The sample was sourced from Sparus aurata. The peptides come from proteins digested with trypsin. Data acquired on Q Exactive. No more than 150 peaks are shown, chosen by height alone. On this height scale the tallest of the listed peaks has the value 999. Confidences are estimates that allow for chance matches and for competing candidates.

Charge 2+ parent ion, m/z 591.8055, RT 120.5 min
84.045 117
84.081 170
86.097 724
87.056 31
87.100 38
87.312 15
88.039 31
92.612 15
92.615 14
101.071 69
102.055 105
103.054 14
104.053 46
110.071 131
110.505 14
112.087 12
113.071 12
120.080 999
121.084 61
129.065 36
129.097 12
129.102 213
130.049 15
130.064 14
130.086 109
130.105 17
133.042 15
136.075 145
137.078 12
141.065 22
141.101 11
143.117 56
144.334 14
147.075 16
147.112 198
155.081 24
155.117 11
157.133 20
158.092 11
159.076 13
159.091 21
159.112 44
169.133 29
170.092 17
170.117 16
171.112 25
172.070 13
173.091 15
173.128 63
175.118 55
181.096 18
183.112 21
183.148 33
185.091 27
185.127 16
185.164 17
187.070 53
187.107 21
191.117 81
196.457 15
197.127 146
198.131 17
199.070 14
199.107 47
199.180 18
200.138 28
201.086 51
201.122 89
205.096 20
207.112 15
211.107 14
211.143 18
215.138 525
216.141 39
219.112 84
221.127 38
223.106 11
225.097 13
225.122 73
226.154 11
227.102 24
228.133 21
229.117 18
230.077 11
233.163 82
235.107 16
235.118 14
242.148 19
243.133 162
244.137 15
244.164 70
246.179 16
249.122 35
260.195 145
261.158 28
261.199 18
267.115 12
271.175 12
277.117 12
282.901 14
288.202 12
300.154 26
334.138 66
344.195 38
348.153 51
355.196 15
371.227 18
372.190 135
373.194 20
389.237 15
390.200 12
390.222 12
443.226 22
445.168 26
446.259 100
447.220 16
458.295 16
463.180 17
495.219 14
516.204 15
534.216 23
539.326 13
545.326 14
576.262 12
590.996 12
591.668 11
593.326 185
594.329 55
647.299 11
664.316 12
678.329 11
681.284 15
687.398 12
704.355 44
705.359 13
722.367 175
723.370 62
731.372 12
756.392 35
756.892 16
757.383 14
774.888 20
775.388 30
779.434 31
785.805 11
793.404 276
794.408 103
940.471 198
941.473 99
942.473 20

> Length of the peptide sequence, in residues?
Length: 10 residues.

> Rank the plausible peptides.
ELFAEFGELK
Chance of being right: 0.99

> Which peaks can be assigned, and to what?
84.045 (immonium E-H2O) | 84.081 (immonium K-NH3) | 86.097 (immonium L/I) | 87.100 (immonium L/I M+1) | 102.055 (a1) | 120.080 (immonium F) | 121.084 (immonium F M+1) | 129.102 (y1-H2O) | 130.086 (y1-NH3) | 147.112 (y1) | 159.076 (GE-CO internal) | 173.091 (AE-CO internal) | 187.070 (GE internal) | 191.117 (FA-CO internal) | 201.086 (AE internal) | 205.096 (FG internal) | 215.138 (a2) | 216.141 (a2 M+1) | 219.112 (FA internal) | 225.122 (b2-H2O) | 233.163 (LF-CO internal) | 243.133 (b2) | 244.137 (b2 M+1) | 249.122 (EF-CO internal) | 260.195 (y2) | 261.158 (LF internal) | 261.199 (y2 M+1) | 277.117 (EF internal) | 300.154 (GEL internal) | 334.138 (EFG internal) | 348.153 (FAE internal) | 371.227 (y3-H2O) | 372.190 (b3-H2O) | 373.194 (b3-H2O M+1) | 389.237 (y3) | 390.200 (b3) | 443.226 (b4-H2O) | 446.259 (y4) | 447.220 (FGEL internal) | 463.180 (EFGE internal) | 495.219 (FAEF internal) | 704.355 (y6-H2O) | 705.359 (y6-H2O M+1) | 722.367 (y6) | 723.370 (y6 M+1) | 775.388 (y7-H2O) | 793.404 (y7) | 794.408 (y7 M+1) | 940.471 (y8) | 941.473 (y8 M+1) | 942.473 (y8 M+2)

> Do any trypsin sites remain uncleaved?
No, none.

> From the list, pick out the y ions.
y1, y2, y3, y4, y6, y7 and y8.

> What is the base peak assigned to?
Ion immonium F is the peak at m/z 120.080: the immonium ion of phenylalanine.

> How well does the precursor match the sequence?
The deviation from the calculated m/z of 591.8057 is -0.3 ppm.